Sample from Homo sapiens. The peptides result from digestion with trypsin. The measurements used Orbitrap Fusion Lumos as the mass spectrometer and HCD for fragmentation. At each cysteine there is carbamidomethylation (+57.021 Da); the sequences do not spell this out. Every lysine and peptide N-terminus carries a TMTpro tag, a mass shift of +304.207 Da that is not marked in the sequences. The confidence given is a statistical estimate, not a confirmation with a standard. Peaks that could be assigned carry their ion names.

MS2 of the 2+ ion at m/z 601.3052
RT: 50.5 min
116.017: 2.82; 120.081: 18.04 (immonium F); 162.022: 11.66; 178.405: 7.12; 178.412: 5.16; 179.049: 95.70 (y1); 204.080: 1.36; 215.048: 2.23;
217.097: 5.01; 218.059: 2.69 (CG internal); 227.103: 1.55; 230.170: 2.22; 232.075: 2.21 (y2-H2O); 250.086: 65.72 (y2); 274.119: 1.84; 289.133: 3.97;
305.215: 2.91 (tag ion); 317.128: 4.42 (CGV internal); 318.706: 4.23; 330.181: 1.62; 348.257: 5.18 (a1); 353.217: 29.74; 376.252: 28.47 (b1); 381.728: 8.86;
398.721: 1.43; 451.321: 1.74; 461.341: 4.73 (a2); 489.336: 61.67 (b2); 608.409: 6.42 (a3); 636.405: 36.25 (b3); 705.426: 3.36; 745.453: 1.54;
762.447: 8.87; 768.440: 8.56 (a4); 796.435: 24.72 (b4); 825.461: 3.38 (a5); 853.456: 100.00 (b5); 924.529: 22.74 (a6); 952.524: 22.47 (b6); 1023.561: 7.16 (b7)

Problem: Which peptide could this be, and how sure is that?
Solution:
  ALFCGVAC [very strong, 99%]

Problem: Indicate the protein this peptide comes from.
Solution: Exosome complex component RRP46 (EXOSC5, Q9NQT4), residues 150 to 157.

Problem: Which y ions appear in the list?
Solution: y1 and y2.

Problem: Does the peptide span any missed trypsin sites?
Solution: No missed sites.

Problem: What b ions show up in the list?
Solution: b1, b2, b3, b4, b5, b6 and b7.